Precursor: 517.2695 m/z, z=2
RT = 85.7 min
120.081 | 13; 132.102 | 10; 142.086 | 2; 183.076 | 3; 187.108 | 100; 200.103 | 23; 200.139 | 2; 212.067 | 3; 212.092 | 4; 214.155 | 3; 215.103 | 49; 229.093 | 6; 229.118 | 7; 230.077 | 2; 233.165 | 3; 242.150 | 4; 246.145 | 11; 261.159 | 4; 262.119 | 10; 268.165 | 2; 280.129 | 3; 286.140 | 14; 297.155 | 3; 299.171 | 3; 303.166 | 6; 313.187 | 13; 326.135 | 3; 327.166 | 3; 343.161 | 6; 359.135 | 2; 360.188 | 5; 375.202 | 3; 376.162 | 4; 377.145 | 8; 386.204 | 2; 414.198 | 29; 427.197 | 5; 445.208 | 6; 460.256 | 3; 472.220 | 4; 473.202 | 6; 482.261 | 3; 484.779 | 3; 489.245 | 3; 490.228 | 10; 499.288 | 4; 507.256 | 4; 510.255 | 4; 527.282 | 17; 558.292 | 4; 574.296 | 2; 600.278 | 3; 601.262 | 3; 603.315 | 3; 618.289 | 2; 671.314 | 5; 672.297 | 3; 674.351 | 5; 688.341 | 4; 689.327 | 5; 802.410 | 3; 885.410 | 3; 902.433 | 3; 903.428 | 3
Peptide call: DVAQIFNNI - 99%
Mods: none
Precursor error: +0.4 ppm
Explained intensity: 78%
Cleavages seen: 7 of 8
Protein match: Calcium-binding protein 39 (CAB39, Q9Y376)
Protein positions: 97-105
Order not shown by the fragments: D1-V2
Fragment annotation: 120.081 [immonium F] | 132.102 [y1] | 187.108 [a2] | 200.103 [int AQ] | 214.155 [int QI-CO] | 215.103 [b2] | 229.093 [int NN] | 229.118 [y2-NH3] | 233.165 [int IF-CO] | 242.150 [int QI] | 246.145 [y2] | 261.159 [int IF] | 262.119 [int FN] | 286.140 [b3] | 299.171 [int VAQ] | 313.187 [int AQI] | 343.161 [y3-NH3] | 360.188 [y3] | 375.202 [int IFN] | 376.162 [int FNN] | 386.204 [a4] | 414.198 [b4] | 460.256 [int AQIF] | 489.245 [y4-H2O] | 490.228 [y4-NH3] | 499.288 [a5] | 507.256 [y4] | 510.255 [b5-NH3] | 527.282 [b5] | 603.315 [y5-NH3] | 674.351 [b6] | 802.410 [y7-NH3] | 885.410 [b8-NH3] | 902.433 [b8]

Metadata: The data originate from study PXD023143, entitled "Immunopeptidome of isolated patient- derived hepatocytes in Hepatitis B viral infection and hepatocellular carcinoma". Sample species: Homo sapiens. The sample: extract: HLA-I bound peptides (immunoprecipitation). No protease was added before measurement. Instrument: Orbitrap Fusion Lumos; fragmentation: HCD.